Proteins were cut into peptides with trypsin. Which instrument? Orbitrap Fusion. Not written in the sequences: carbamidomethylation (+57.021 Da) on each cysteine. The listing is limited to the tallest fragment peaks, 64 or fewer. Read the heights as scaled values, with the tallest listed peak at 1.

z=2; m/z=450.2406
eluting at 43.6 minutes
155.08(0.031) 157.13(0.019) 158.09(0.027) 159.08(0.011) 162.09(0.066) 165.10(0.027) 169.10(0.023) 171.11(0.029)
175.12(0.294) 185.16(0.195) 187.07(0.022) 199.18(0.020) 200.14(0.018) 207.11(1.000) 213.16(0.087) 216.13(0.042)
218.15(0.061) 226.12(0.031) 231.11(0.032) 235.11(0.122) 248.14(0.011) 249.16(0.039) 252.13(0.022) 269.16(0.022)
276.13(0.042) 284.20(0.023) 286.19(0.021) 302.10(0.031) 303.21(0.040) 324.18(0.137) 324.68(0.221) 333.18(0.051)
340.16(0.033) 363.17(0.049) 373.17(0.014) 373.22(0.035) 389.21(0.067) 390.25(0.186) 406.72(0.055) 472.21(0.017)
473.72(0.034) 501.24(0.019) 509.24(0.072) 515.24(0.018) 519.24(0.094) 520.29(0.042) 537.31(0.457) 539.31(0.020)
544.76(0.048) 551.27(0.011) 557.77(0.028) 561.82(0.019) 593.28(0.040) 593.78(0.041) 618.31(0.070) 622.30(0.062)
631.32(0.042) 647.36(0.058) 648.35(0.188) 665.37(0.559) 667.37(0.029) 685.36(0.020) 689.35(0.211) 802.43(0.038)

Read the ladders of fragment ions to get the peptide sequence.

With a charge of 2+, the precursor at m/z 450.2406 amounts to 898.467 Da as a neutral molecule.

y ladder, read from the C-terminal end, beginning with water plus a proton (19.018):
y1 175.12: +156.10 = R
y2 303.21: +128.09 = K
y3 390.25: +87.04 = S
y4 537.31: +147.06 = F
y5 665.37: +128.06 = Q
How far from the last y ion to MH+? 234.10 = possibly A + Y, or F + S, or H + P

b series, reading in from the N-terminus, initial value a proton (1.007):
b2 235.11: +234.10 = possibly A + Y, or F + S, or H + P
b3 363.17: +128.06 = Q

Reading, N- to C-terminus: <gap 234.10>QFSKR (unresolved stretches are given as masses).

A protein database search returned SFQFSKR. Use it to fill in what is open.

Gap 234.10 -> SF (234.100)
Its calculated mass is 898.466 Da, and the precursor gives 898.467.

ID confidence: 0.99
Assignments:
- y1 +R, 175.12
- y2 +K, 303.21
- y3 +S, 390.25
- y4 +F, 537.31
- y4^2, 269.16
- y5 +Q, 665.37
- y6^2 +F, 406.72
- b2 +SF, 235.11
- b3 +Q, 363.17
- y1-NH3, 158.09
- y2-NH3, 286.19
- y3-NH3, 373.22
- y5-H2O, 647.36
- y5-NH3, 648.35
- y5-H2O^2, 324.18
- y5-NH3^2, 324.68
- a2, 207.11
- internal SK, 216.13
- internal FQ-CO, 248.14
- internal FQ, 276.13